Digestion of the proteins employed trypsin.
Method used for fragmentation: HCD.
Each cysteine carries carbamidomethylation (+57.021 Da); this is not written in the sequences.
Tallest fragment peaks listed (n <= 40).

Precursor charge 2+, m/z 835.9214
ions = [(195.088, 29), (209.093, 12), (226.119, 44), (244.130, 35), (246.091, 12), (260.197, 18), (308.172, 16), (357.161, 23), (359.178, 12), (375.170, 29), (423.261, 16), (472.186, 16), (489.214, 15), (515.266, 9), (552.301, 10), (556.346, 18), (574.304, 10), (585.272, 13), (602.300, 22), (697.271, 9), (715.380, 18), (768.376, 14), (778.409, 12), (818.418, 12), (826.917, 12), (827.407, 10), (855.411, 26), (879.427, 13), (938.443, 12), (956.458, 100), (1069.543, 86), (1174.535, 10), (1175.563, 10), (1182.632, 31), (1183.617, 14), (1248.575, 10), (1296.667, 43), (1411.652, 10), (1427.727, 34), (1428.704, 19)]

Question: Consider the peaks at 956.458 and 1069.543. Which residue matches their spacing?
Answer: Here the gap is 113.085, a match for leucine or isoleucine (L/I) with its residue mass of 113.084.

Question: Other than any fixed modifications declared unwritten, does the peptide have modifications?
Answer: No reportable modification.

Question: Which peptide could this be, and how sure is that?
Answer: DKMNLITSSEEYLK (confidence 99%)

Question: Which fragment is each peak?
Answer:
mz,ion
260.197,y2
423.261,y3
552.301,y4
768.376,y6
855.411,y7
956.458,y8
1069.543,y9
1182.632,y10
1296.667,y11
1427.727,y12
778.409,y13^2
244.130,b2
375.170,b3
489.214,b4
602.300,b5
715.380,b6
1248.575,b11
1411.652,b12
938.443,y8-H2O
226.119,b2-H2O
357.161,b3-H2O
472.186,b4-NH3
585.272,b5-NH3
574.304,a5
826.917,p-H2O^2
827.407,p-NH3^2
246.091,int MN
359.178,int MNL

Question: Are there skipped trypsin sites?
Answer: 1 skipped, after K2.

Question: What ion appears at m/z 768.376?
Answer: The peak at m/z 768.376 belongs to y6, i.e. the last 6 residues (SEEYLK), charge 1+.

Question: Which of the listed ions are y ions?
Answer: y2, y3, y4, y6, y7, y8, y9, y10, y11, y12 and y13.